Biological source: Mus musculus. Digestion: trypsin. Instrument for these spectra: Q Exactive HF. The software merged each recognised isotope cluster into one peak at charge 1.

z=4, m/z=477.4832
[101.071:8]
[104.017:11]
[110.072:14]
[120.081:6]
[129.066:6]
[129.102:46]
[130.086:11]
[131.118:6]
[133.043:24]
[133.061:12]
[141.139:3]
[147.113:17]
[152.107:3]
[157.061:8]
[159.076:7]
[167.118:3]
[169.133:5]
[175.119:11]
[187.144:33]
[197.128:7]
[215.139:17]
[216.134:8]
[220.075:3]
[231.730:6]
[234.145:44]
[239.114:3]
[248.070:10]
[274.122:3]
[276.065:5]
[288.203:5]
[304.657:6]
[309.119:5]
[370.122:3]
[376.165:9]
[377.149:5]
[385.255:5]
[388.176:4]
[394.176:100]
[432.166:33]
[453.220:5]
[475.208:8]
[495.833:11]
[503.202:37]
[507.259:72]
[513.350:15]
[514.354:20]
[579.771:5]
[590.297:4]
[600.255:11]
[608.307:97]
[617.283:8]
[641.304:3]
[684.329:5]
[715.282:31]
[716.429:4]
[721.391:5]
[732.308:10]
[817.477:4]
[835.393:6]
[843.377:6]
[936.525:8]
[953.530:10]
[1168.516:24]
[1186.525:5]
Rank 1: DC(cam)RAPDKQGGTLTLC(cam)SK
Posterior probability: 99%
Mods: carbamidomethylation on C2 and carbamidomethylation on C15; Elemental formula: C76H131N25O28S2; Mass error: +0.0 ppm; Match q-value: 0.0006; Measured neutral mass: 1905.904 Da; Residues the ladder does not order: D1-C2, Q8-T11
What each peak is:
147.113  y1 +K
234.145  y2 +S
394.176  y3 +C(cam)
507.259  y4 +L
608.307  y5 +T
304.657  y5++
721.391  y6 +L
276.065  b2 +DC(cam)
432.166  b3 +R
503.202  b4 +A
600.255  b5 +P
715.282  b6 +D
843.377  b7 +K
1186.525  b11
129.102  y1-H2O
130.086  y1-NH3
216.134  y2-H2O
376.165  y3-H2O
377.149  y3-NH3
590.297  y5-H2O
1168.516  b11-H2O
641.304  b12-H2O++
248.070  a2
475.208  a4
159.076  int GT
187.144  int TL-CO
197.128  int TL-H2O
215.139  int TL
274.122  int LC(cam)
388.176  int C(cam)RA
101.071  immonium Q
133.043  immonium C(cam)